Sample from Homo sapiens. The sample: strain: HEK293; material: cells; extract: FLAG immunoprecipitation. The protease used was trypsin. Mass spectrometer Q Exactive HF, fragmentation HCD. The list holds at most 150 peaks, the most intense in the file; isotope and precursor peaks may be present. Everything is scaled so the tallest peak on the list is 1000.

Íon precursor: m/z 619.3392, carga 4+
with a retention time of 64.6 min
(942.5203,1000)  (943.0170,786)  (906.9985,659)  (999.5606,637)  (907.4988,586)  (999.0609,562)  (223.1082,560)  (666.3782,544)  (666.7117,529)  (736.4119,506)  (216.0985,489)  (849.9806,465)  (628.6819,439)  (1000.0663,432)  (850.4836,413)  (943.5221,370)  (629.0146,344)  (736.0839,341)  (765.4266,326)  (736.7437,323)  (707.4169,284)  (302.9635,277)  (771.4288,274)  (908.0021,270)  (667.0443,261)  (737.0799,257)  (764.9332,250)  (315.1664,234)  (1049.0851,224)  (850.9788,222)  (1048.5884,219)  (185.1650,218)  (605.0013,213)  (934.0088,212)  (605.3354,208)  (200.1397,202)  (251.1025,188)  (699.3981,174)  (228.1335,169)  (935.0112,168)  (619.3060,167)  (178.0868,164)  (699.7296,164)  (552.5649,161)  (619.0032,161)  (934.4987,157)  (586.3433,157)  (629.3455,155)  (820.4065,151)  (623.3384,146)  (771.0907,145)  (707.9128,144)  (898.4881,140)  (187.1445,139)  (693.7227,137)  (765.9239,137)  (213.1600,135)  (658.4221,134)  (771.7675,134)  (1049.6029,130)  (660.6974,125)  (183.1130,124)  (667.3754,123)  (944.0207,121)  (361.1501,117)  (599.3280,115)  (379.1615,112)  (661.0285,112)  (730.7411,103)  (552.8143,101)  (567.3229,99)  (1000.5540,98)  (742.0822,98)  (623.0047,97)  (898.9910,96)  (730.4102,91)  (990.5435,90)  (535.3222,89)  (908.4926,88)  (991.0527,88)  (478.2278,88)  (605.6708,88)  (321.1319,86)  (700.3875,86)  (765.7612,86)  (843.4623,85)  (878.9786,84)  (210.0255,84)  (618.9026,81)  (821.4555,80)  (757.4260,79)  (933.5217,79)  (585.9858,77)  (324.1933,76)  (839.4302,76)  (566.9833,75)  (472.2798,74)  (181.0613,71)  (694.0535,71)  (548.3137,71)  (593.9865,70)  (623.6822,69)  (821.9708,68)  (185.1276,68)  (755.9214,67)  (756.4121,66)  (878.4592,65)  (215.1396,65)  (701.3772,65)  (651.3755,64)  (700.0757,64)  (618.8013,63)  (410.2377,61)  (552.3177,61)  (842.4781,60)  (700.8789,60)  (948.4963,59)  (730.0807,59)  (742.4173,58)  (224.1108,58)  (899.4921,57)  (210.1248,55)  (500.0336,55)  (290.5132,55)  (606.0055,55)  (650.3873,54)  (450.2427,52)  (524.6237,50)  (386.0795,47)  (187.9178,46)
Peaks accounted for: 658.4221 y5 | 586.3433 y9++ | 650.3873 y10++ +K | 707.4169 y11++ +N | 764.9332 y12++ +D | 821.4555 y13++ +L | 849.9806 y14++ +G | 566.9833 y14+++ | 906.9985 y15++ +N | 605.0013 y15+++ | 942.5203 y16++ +A | 628.6819 y16+++ | 999.0609 y17++ +L | 666.3782 y17+++ | 1048.5884 y18++ +V | 699.3981 y18+++ | 742.0822 y19+++ +Q | 771.0907 y20+++ +S | 251.1025 b2 +YS | 379.1615 b3 +Q | 478.2278 b4 +V | 200.1397 y3-NH3++ | 756.4121 y6-NH3 | 755.9214 y12-H2O++ | 898.4881 y15-NH3++ | 933.5217 y16-H2O++ | 934.0088 y16-NH3++ | 990.5435 y17-NH3++ | 361.1501 b3-H2O | 223.1082 a2 | 185.1276 int. LA | 185.1650 int. VL-CO | 213.1600 int. VL | 216.0985 int. SQ | 228.1335 int. QV | 315.1664 int. SQV | 224.1108 a2 13C | 567.3229 y14+++ 13C | 605.3354 y15+++ 13C | 605.6708 y15+++ 13C2 | 606.0055 y15+++ 13C3 | 629.0146 y16+++ 13C | 629.3455 y16+++ 13C2 | 666.7117 y17+++ 13C | 667.0443 y17+++ 13C2 | 667.3754 y17+++ 13C3 | 699.7296 y18+++ 13C | 707.9128 y11++ 13C | 742.4173 y19+++ 13C | 771.4288 y20+++ 13C | 771.7675 y20+++ 13C2 | 850.4836 y14++ 13C | 850.9788 y14++ 13C2 | 898.9910 y15-NH3++ 13C | 899.4921 y15-NH3++ 13C2 | 907.4988 y15++ 13C | 908.0021 y15++ 13C2 | 943.0170 y16++ 13C | 943.5221 y16++ 13C2 | 944.0207 y16++ 13C3 | 991.0527 y17-NH3++ 13C | 999.5606 y17++ 13C | 1000.0663 y17++ 13C2 | 1049.0851 y18++ 13C
Potential peptides: {"YSQVLANGLDNKLREDLERLK": "99%"}
Modified residues: none; Chemical formula: C107H180N32O35; Calculated monoisotopic mass: 2473.3289 Da; Explained intensity: 68%; Bond coverage: 13 of 20; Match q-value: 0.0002; Protein: Small ribosomal subunit protein uS13 (RPS18, P62269); Position in protein: 95-115; Neutral mass: 2473.328 Da; Order not shown by the fragments: L13-D16, L17-K21